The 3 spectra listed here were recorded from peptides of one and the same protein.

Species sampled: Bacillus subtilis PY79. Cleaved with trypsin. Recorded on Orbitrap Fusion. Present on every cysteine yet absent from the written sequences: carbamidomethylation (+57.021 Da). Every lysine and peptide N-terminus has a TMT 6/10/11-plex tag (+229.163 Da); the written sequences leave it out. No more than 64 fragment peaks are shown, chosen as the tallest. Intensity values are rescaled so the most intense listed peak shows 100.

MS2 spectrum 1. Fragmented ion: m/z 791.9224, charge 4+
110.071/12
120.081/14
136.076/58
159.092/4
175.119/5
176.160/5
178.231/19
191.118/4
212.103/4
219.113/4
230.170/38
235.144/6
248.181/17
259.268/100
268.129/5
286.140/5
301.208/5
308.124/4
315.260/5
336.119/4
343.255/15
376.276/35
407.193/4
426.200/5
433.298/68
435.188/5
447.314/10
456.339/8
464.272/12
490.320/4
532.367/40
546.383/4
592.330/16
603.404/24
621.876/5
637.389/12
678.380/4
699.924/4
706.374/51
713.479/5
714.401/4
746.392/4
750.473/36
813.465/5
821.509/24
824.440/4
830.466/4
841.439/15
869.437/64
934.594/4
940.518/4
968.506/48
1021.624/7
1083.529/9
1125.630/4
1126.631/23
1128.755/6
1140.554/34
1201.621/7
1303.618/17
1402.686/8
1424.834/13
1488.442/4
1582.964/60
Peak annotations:
y1 +K: 376.276
y2 +G: 433.298
y3 +V: 532.367
y4 +A: 603.404
y5 +F: 750.473
y6 +A: 821.509
y7 +I: 934.594
y8 +S: 1021.624
b1 +A: 301.208
b2 +Y: 464.272
b3 +Q: 592.330
b4 +N: 706.374
b5 +Y: 869.437
b6 +V: 968.506
b7 +D: 1083.529
b8 +G: 1140.554
b9 +Y: 1303.618
b10 +V: 1402.686
a4: 678.380
a5: 841.439
int. AF-CO: 191.118
int. NP: 212.103
int. AF: 219.113
int. PST-H2O: 268.129
int. PST: 286.140
int. DGY: 336.119
int. YVDG: 435.188
F immonium: 120.081
Y immonium: 136.076
tag ion: 230.170
Plausible peptides:
1. AYQNYVDGYVVATNPSTASIAFAVGK (very high)

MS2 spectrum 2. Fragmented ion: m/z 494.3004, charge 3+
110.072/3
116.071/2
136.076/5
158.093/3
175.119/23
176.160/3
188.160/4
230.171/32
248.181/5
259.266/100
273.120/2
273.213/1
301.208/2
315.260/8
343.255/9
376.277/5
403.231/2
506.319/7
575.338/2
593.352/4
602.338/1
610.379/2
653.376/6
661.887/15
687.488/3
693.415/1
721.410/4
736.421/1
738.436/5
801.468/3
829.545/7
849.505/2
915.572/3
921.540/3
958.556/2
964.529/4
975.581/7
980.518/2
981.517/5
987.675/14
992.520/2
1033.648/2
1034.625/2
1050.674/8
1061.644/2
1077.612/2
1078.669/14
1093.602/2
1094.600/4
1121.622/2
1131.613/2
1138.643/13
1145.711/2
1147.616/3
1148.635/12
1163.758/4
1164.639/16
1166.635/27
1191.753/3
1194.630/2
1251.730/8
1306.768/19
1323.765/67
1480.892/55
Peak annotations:
y1 +R: 175.119
y3 +LD: 403.231
y6 +SQK: 975.581
y7 +Y: 1138.643
b1 +L: 343.255
b2 +Y: 506.319
b3 +S: 593.352
b4 +Q: 721.410
b5 +K: 1078.669
b6 +L: 1191.753
b7 +D: 1306.768
y1-NH3: 158.093
y2-NH3: 273.120
y6-NH3: 958.556
y7-NH3: 1121.622
b3-H2O: 575.338
b5-NH3: 1061.644
a1: 315.260
a4: 693.415
a5: 1050.674
a6: 1163.758
precursor: 1480.892
int. YSQK: 736.421
Y immonium: 136.076
tag ion: 230.171
Plausible peptides:
1. LYSQKLDR (very high)

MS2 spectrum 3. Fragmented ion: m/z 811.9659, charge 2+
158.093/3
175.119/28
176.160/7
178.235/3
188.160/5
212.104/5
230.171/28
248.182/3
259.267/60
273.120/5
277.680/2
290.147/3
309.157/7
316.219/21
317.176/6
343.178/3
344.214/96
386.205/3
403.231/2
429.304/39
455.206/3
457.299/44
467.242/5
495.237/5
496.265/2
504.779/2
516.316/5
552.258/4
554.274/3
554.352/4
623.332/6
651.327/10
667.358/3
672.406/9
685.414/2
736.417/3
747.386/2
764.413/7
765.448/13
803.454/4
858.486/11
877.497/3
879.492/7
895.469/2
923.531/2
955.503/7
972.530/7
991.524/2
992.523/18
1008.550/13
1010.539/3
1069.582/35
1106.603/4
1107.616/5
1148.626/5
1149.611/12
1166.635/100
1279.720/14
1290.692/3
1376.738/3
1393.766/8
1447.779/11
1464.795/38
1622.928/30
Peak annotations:
y1 +R: 175.119
y2 +D: 290.147
y3 +L: 403.231
y4 +L: 516.316
y6 +GV: 672.406
y7 +W: 858.486
y8 +N: 972.530
y9 +P: 1069.582
y10 +P: 1166.635
y11 +L: 1279.720
b1 +N: 344.214
b2 +L: 457.299
b3 +P: 554.352
b5 +PN: 765.448
b7 +WG: 1008.550
b8 +V: 1107.616
y1-NH3: 158.093
y2-NH3: 273.120
y3-NH3: 386.205
y8-NH3: 955.503
y10-H2O: 1148.626
y10-NH3: 1149.611
b7-NH3: 991.524
a1: 316.219
a2: 429.304
precursor-NH3²⁺: 803.454
precursor: 1622.928
int. PN: 212.104
int. PPN: 309.157
int. WGV: 343.178
int. PNWG: 455.206
int. PPNW: 495.237
int. PPNWG: 552.258
int. PNWGV: 554.274
int. PPNWGV: 651.327
int. PNWGVL: 667.358
tag ion: 230.171
Plausible peptides:
1. NLPPNWGVLLDR (very high)

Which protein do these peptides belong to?
Putative sporulation hydrolase CotR (cotR, O06996).

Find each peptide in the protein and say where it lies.
LYSQKLDR (121-128), AYQNYVDGYVVATNPSTASIAFAVGK (163-188), NLPPNWGVLLDR (232-243).

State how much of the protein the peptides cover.
14% of the sequence (46 out of 320 residues).